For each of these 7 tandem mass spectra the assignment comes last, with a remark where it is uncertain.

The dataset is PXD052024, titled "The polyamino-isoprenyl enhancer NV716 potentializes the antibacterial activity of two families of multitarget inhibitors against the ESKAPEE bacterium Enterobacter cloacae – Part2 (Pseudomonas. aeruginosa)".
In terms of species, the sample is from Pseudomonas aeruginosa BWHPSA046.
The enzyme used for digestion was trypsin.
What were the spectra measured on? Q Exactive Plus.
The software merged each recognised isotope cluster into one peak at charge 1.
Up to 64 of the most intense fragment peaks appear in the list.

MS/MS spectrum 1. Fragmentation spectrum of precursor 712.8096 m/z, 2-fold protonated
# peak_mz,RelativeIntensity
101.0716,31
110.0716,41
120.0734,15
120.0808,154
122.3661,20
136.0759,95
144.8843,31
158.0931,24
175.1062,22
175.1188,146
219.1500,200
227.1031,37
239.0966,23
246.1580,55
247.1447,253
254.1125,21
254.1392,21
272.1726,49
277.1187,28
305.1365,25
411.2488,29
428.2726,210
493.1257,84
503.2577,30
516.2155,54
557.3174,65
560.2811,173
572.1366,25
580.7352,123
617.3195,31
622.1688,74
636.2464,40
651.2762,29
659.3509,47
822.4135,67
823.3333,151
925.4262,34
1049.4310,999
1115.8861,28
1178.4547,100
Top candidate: VFEPEC[+47.9847]DEPRR
Probability correct: 0.85
Mods: trioxidation on C6
Chemical formula: C58H89N17O23S
Theoretical neutral mass: 1423.6038 Da
Cleavages seen: 6 of 10
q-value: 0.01
Species: Pseudomonas aeruginosa
Fragment matches: 1049.4310: y8; 247.1447: b2; 428.2726: y3; 219.1500: a2; 120.0808: F immonium; 823.3333: y6; 175.1188: y1; 580.7352: y9-H2O 2+; 1178.4547: y9; 493.1257: internal PEC[+47.9847]D; 622.1688: internal PEC[+47.9847]DE; 557.3174: y4; 516.2155: y8-H2O 2+; 227.1031: internal EP; 411.2488: y3-NH3; 277.1187: internal FE; 158.0931: y1-NH3

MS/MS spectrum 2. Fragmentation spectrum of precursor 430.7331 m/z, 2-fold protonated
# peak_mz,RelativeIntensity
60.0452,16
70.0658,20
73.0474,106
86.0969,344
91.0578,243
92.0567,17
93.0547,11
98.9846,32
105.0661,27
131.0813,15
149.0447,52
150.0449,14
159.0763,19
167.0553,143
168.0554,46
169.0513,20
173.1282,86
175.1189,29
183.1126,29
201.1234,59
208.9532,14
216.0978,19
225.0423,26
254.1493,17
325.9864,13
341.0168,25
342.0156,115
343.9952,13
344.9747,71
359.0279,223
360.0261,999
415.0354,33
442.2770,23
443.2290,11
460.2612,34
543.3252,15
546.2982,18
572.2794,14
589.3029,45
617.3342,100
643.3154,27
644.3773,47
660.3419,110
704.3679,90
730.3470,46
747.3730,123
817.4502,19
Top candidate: LSAENK[+43.0058]R
Probability correct: 0.70
Other candidates: LSEAERR 0.15
The evidence is split between these peptides.
Fragment matches (best match): 86.0969: L/I immonium; 747.3730: y6; 660.3419: y5; 173.1282: a2; 201.1234: b2; 730.3470: y6-NH3; 589.3029: y4; 460.2612: y3; 175.1189: y1; 183.1126: b2-H2O; 643.3154: y5-NH3; 254.1493: b3-H2O; 60.0452: S immonium; 572.2794: y4-NH3

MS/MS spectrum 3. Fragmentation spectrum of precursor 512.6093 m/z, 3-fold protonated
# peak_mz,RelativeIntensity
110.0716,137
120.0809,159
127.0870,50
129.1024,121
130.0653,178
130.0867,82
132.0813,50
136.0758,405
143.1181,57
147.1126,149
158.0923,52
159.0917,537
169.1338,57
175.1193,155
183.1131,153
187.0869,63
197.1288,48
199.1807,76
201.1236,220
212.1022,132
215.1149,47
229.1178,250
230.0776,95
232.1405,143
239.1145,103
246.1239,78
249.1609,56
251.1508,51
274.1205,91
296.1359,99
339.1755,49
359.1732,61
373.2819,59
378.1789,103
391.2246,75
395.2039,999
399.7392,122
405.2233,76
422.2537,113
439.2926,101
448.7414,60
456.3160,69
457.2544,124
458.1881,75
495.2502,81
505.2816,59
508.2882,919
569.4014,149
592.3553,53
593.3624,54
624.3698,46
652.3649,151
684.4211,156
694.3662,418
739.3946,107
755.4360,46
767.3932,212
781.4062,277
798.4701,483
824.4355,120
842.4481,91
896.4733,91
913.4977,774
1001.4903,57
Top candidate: IK[+43.0058]HLGYSWLYGR
Probability correct: 0.85
Other candidates: [+43.0058]-IKHLGYSWLYGR 0.05
The doubt is over which residue is modified.
Mods: carbamylation on K2
Chemical formula: C73H106N20O17
Theoretical neutral mass: 1534.8045 Da
Cleavages seen: 9 of 11
Species: Pseudomonas aeruginosa
Fragment matches (best match): 395.2039: y3; 508.2882: y4; 159.0917: W immonium; 694.3662: y5; 136.0758: Y immonium; 781.4062: y6; 175.1193: y1; 232.1405: y2; 110.0716: H immonium; 824.4355: b7-H2O; 422.2537: b3; 378.1789: y3-NH3; 842.4481: b7; 274.1205: internal SW; 246.1239: internal SW-CO; 405.2233: b3-NH3; 1001.4903: y8; 592.3553: b5; 158.0923: y1-NH3; 251.1508: internal HL; 339.1755: y5-NH3 2+; 215.1149: y2-NH3

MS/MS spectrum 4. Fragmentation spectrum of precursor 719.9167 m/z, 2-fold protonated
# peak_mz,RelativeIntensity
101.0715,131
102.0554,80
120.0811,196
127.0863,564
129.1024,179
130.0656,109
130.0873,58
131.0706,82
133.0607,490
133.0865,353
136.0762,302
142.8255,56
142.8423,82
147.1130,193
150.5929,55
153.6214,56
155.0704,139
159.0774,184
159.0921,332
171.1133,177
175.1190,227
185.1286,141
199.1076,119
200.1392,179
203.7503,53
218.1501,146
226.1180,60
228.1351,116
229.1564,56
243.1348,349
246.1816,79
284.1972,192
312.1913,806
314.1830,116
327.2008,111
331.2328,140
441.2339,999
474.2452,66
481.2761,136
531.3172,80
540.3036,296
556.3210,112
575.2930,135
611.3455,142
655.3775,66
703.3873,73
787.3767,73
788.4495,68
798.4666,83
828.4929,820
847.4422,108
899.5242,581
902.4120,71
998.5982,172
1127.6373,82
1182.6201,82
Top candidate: [+27.9949]-AVLEVAGVQNVLAK
Probability correct: 0.85
Mods: formylation on the N-terminus
Chemical formula: C64H111N17O20
Theoretical neutral mass: 1437.8191 Da
Cleavages seen: 8 of 13
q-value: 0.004
Species: Pseudomonas aeruginosa
Fragment matches: 441.2339: b4; 828.4929: y8; 312.1913: b3; 899.5242: y9; 243.1348: internal LE; 540.3036: b5; 147.1130: y1; 284.1972: a3; 129.1024: y1-H2O; 200.1392: y2-H2O; 171.1133: a2; 998.5982: y10; 218.1501: y2; 611.3455: b6; 185.1286: internal LA; 331.2328: y3; 101.0715: Q immonium; 199.1076: b2; 228.1351: internal VQ; 327.2008: internal NVL; 1127.6373: y11; 102.0554: E immonium; 655.3775: y6-NH3; 130.0873: y1-NH3

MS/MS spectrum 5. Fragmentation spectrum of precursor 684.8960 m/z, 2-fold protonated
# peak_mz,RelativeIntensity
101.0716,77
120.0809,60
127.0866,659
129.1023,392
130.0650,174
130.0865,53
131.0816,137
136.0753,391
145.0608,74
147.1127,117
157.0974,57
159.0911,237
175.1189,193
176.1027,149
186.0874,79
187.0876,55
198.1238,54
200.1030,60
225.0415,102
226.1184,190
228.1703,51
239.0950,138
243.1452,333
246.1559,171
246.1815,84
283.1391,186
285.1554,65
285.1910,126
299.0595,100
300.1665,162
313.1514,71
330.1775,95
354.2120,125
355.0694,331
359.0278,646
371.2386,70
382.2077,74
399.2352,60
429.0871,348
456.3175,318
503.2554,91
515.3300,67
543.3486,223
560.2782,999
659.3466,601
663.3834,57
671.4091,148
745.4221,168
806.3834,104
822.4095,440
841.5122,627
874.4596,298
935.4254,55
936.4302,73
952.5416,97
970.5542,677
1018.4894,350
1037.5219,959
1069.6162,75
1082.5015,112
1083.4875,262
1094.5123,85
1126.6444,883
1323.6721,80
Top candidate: AK[+43.0058]GVEGLQSPIVK
Probability correct: 0.85
Mods: carbamylation on K2
Chemical formula: C60H105N17O19
Theoretical neutral mass: 1367.7773 Da
Cleavages seen: 9 of 12
Species: Pseudomonas aeruginosa
Fragment matches: 1126.6444: y11; 970.5542: y9; 841.5122: y8; 129.1023: y1-H2O; 243.1452: b2; 456.3175: y4; 543.3486: y5; 226.1184: b2-NH3; 283.1391: b3-NH3; 300.1665: b3; 671.4091: y6; 147.1127: y1; 952.5416: y9-H2O; 246.1815: y2; 101.0716: Q immonium; 1069.6162: y10; 382.2077: b4-NH3; 313.1514: internal QSP; 371.2386: a4; 399.2352: b4; 130.0865: y1-NH3; 228.1703: y2-H2O

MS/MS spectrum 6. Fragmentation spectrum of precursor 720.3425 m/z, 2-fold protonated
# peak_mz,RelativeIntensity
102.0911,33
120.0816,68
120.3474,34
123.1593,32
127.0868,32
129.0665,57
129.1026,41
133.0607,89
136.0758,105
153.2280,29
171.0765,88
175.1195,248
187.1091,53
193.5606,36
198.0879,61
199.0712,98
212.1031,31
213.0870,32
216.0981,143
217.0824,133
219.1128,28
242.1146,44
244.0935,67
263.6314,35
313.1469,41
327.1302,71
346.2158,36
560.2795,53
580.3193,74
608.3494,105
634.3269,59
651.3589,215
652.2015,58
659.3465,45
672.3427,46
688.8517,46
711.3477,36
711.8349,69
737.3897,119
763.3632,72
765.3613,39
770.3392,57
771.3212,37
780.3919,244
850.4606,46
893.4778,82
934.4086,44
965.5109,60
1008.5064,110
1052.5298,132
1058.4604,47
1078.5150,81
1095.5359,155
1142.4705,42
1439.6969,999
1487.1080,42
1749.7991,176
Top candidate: GASESDLEASFK[+43.0058]R
Probability correct: 0.90
Mods: carbamylation on K12
Chemical formula: C59H94N18O24
Theoretical neutral mass: 1438.6688 Da
Cleavages seen: 10 of 12
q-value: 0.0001
Fragment matches: 175.1195: y1; 780.3919: y6; 651.3589: y5; 1095.5359: y9; 216.0981: b3; 1008.5064: y8; 893.4778: y7; 1078.5150: y9-NH3; 580.3193: y4; 763.3632: y6-NH3; 327.1302: b4-H2O; 711.8349: p-NH3 2+; 120.0816: F immonium; 198.0879: b3-H2O; 634.3269: y5-NH3; 129.0665: b2; 771.3212: b8-H2O; 711.3477: p-H2O 2+; 346.2158: y2

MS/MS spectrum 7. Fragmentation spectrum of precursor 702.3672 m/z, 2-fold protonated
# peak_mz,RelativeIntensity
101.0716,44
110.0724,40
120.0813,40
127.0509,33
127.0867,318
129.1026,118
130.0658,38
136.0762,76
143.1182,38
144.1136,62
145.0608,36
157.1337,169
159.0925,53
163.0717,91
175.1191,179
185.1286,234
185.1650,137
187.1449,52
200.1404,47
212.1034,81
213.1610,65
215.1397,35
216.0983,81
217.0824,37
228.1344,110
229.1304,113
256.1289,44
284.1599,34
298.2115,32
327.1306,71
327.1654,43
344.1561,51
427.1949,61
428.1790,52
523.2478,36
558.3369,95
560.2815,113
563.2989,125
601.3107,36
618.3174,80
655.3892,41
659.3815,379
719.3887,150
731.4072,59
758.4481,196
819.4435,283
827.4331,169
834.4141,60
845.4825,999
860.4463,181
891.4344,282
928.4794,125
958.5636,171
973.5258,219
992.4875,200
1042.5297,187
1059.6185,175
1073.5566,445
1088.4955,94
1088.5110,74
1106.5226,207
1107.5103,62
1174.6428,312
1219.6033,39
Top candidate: ALINTGDGVGM[+15.9949]ALR
Probability correct: 0.99
Mods: oxidation on M11
Chemical formula: C58H102N18O20S
Theoretical neutral mass: 1402.7238 Da
Cleavages seen: 8 of 13
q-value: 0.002
Peptide ends: one end was not made by the enzyme
Fragment matches: 891.4344: y9; 185.1286: b2; 1106.5226: y11; 992.4875: y10; 1042.5297: y11-CH4SO; 175.1191: y1; 157.1337: a2; 827.4331: y9-CH4SO; 719.3887: y7; 563.2989: y5; 928.4794: y10-CH4SO; 1088.5110: y11-H2O; 834.4141: y8; 655.3892: y7-CH4SO; 1219.6033: y12; 601.3107: y12-H2O 2+; 298.2115: b3